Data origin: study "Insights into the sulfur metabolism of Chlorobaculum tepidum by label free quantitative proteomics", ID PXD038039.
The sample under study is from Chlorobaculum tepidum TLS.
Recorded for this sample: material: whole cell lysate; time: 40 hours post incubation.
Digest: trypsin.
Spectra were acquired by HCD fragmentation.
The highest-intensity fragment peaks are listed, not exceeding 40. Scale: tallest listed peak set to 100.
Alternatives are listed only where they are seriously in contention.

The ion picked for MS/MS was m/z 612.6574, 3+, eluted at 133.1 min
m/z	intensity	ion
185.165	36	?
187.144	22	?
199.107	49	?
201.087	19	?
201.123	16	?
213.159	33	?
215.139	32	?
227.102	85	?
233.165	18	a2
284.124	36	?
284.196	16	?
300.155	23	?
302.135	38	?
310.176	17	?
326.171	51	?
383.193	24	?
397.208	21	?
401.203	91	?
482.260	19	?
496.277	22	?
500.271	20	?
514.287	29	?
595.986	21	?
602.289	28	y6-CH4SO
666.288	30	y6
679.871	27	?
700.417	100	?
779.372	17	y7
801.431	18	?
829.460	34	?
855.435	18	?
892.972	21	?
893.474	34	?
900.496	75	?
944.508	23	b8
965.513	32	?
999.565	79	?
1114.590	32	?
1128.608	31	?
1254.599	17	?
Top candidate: FLKPLDTEIIDM(+15.99)AASR
Confidence in the match: 60%
Runners-up: something unlisted, 40%
Observed mass: 1834.950 Da